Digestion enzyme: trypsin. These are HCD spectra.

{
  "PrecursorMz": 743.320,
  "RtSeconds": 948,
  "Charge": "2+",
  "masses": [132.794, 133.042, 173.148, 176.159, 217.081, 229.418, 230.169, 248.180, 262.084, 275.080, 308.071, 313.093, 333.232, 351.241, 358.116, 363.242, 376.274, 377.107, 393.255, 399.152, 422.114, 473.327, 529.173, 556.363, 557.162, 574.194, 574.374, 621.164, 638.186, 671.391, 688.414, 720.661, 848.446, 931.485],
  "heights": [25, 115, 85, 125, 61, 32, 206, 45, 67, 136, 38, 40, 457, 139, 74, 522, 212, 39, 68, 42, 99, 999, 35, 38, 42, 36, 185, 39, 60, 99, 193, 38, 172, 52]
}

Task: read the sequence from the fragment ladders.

With a charge of 2+, the precursor at m/z 743.320 amounts to 1484.625 Da as a neutral molecule.

y series (read from the C-terminus; start 19.018, water plus a proton):
y1 376.274: +357.256 = K(+229.16)
y2 473.327: +97.053 = P
y3 574.374: +101.047 = T
y4 688.414: +114.040 = N
y5 848.446: +160.032 = C(+57.02)
Remainder from the last y ion to MH+: 637.19 = a gap (residues unknown)

b ladder as read from the N-terminus, with a proton (1.007) as the base:
b2 217.081: +216.074 = maybe D + T, or E + S; order not shown
b3 377.107: +160.026 = C(+57.02)
b5 638.186: +261.079 = maybe C(+57.02) + T, or M(+15.99) + N; order not shown

Partial sequence: [gap 216.074]C[+57.0215][gap 261.079]C[+57.0215]NTPK[+229.1629].

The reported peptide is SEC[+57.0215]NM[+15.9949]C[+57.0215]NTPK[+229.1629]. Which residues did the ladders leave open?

216.074 Da is SE, whose residues add up to 216.075.
261.079 Da is NM[+15.9949], whose residues add up to 261.078.
Its calculated mass is 1484.626 Da, and the precursor gives 1484.625.

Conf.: high
Assignments:
376.274,y1
473.327,y2
574.374,y3
688.414,y4
848.446,y5
217.081,b2
377.107,b3
638.186,b5
556.363,y3-H2O
671.391,y4-NH3
931.485,y6-CH4SO
574.194,b5-CH4SO
621.164,b5-NH3
262.084,int(NM[+15.9949])
275.080,int(C[+57.0215]N)
308.071,int(M[+15.9949]C[+57.0215])
422.114,int(C[+57.0215]NM[+15.9949])
133.042,imm. C(cam)
230.169,intact tag